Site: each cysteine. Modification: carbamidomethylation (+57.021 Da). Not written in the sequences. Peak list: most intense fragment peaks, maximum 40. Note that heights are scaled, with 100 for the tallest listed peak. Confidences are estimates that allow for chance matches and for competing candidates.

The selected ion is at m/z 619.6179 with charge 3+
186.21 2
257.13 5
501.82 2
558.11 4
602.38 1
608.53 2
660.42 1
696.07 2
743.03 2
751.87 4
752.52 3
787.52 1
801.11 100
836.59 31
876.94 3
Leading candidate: NAAPIAGM(ox)HFYGSS(ph)LPK, probability 0.45 / NAAPIAGM(ox)HFYGS(ph)SLPK, probability 0.40 / another sequence or form, probability 0.15
Positional isomers that this scan does not fully resolve.
Ion assignments under the best match:
* 257.13 = b3
* 751.87 = y14-H3PO4^2+
* 801.11 = y14^2+
* 836.59 = y15^2+

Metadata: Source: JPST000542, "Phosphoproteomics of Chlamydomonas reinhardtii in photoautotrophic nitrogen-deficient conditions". The study asks which phosphorylation events depend on the kinase TAR1 in Chlamydomonas reinhardtii under photoautotrophic nitrogen-deficient conditions with air containing 5% CO2. Wild type, the tar1-1 mutant and a third line (C1, probably a complemented line) were sampled at 0, 0.5 and 6 h, with four replicates each, for phosphoproteomics. Recorded for this sample: organism: Chlamydomonas reinhardtii; material: cells; genotype: tar1-1 mutant; medium: photoautotrophic, nitrogen-deficient, air with 5% CO2. The protein sample was treated with trypsin for digestion. The peptides were measured on LTQ Orbitrap. MS2 resolution: low (0.5 m/z tolerance).